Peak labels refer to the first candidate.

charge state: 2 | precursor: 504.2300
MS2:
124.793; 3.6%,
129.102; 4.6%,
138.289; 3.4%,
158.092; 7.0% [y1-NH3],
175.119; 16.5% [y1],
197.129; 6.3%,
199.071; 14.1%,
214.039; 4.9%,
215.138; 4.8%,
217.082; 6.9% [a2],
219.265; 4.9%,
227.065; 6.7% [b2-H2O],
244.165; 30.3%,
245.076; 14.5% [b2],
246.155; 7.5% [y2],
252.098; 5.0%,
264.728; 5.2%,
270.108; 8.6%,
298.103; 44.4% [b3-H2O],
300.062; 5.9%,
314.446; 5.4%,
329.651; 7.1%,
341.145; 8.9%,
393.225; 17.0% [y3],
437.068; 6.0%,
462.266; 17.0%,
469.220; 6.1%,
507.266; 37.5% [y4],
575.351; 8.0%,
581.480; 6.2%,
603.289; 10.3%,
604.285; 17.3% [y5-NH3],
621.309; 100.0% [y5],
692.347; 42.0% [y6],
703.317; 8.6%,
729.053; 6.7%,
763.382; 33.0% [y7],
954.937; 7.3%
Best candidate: EDAANNFAR, 0.99
Formula: C41H62N14O16; Calculated monoisotopic mass: 1006.4468 Da; Error: -1.4 ppm; Cleavages seen: 7 of 8; Measured neutral mass: 1006.445 Da; Order taken from the database: E1-D2

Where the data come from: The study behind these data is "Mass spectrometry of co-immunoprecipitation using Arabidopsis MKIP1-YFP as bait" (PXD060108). Source species: Arabidopsis thaliana. Conditions of this sample: strain: Col-0; extract: anti-YFP co-immunoprecipitate. Digestion of the proteins employed trypsin. Tandem mass spectra were obtained on Q Exactive. Fragment peaks have been charge-reduced to 1+ wherever their charge could be determined.